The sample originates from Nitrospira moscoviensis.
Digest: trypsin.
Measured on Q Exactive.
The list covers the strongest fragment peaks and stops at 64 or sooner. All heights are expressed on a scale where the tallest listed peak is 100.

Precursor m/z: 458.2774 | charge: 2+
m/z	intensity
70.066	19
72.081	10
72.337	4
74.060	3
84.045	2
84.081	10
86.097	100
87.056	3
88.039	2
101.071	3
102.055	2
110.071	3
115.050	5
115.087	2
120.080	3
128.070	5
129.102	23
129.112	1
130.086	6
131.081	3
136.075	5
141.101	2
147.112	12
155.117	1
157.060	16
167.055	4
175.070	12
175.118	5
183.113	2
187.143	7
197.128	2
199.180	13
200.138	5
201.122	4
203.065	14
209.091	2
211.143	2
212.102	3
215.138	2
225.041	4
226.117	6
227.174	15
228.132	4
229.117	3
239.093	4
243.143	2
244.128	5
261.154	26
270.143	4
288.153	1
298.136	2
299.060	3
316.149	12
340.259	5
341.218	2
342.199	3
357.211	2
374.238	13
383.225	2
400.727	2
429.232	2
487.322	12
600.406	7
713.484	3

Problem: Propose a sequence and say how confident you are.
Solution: SDLLIINK, near certain, 99%

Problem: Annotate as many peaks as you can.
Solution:
| m/z | ion |
|---|---|
| 147.112 | y(1) |
| 261.154 | y(2) |
| 374.238 | y(3) |
| 487.322 | y(4) |
| 600.406 | y(5) |
| 713.484 | y(6) |
| 203.065 | b(2) |
| 316.149 | b(3) |
| 429.232 | b(4) |
| 129.102 | y(1)-H2O |
| 130.086 | y(1)-NH3 |
| 243.143 | y(2)-H2O |
| 244.128 | y(2)-NH3 |
| 357.211 | y(3)-NH3 |
| 298.136 | b(3)-H2O |
| 175.070 | a(2) |
| 288.153 | a(3) |
| 199.180 | int. LL-CO |
| 200.138 | int. IN-CO |
| 201.122 | int. DL-CO |
| 227.174 | int. LL |
| 228.132 | int. IN |
| 229.117 | int. DL |
| 340.259 | int. LLI |
| 341.218 | int. IIN |
| 342.199 | int. DLL |
| 84.081 | immonium K-NH3 |
| 86.097 | immonium L/I |
| 87.056 | immonium N |
| 88.039 | immonium D |

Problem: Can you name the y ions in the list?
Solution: y1, y2, y3, y4, y5 and y6.

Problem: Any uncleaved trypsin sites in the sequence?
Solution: Missed cleavages: none.

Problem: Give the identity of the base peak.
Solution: m/z: 86.097 | Ion: immonium L/I | Description: the immonium ion of leucine or isoleucine

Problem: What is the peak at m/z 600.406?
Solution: m/z 600.406 is due to y(5), that is, the last 5 residues (LIINK), charge 1+.